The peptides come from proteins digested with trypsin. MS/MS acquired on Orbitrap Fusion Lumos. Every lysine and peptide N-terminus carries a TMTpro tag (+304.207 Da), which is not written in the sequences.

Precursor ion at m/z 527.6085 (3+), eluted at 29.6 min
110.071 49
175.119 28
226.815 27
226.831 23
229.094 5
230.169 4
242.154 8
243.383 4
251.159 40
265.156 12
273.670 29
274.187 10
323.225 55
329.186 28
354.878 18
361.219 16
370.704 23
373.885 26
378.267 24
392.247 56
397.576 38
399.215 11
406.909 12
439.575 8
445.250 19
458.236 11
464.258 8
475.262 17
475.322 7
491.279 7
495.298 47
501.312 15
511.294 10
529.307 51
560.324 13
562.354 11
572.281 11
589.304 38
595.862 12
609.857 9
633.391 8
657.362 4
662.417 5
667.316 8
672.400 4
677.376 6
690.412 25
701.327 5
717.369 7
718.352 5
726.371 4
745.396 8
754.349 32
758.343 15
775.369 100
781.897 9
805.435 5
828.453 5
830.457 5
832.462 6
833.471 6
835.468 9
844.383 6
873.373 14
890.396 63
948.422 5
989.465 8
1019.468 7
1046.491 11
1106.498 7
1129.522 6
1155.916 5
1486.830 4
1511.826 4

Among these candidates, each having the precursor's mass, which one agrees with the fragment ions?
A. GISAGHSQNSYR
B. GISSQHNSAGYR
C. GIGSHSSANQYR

The answer is A. Ion matches (b and y): 10 for A, 6 for B and 3 for C.

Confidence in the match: confident
Annotated peaks: 175.12 = y1+; 667.32 = y5+; 754.35 = y6+; 948.42 = y8+; 1019.47 = y9+; 1106.50 = y10+; 475.32 = b2+; 562.35 = b3+; 633.39 = b4+; 690.41 = b5+; 672.40 = b5-H2O+; 662.42 = a5+; 110.07 = H immonium